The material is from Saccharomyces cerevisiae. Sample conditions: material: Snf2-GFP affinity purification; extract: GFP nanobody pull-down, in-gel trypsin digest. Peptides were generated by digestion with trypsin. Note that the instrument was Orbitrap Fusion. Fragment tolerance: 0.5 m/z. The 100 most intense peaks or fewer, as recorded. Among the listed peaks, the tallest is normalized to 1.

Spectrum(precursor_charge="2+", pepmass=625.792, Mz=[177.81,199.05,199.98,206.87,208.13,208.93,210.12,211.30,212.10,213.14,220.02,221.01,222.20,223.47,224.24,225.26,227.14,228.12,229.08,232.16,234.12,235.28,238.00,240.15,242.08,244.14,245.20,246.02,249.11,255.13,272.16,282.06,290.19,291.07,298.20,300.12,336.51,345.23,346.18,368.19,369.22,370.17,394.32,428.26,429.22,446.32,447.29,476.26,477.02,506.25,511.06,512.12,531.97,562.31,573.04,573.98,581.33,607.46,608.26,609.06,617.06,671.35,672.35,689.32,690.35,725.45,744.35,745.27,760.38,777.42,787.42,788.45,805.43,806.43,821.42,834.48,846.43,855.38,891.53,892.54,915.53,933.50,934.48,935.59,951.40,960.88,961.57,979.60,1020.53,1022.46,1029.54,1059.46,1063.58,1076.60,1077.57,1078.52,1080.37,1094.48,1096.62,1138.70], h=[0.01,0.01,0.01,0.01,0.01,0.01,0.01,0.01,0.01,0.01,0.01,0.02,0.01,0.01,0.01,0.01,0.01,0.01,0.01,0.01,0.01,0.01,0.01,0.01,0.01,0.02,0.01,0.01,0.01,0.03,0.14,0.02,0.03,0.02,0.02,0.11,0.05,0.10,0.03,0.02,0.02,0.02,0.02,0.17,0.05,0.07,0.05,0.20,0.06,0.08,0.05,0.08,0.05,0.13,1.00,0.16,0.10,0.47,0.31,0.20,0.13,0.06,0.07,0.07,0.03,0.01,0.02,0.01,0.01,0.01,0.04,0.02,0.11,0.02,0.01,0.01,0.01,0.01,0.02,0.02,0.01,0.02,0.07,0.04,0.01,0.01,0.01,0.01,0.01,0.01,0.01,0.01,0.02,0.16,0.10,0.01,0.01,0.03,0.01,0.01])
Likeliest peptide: [+57.0215]-LEFDQDRDR, probability 70%
Explained peaks:
a(2) or y(2)-H2O	272.16
y(2)	290.19
b(2)	300.12
y(5)++	345.23
y(3)-H2O	428.26
y(3)	446.32
b(3)	447.29
y(7)++	476.26
b(4)	562.31
prec-H2O++	617.06
y(5)-H2O	671.35
y(5)	689.32
b(5)	690.35
b(6)	805.43
b(6) iso1	806.43
y(7)-NH3	934.48
y(7)-NH3 iso1	935.59
y(8)-NH3	1063.58
b(8)	1076.60
b(8) iso1	1077.57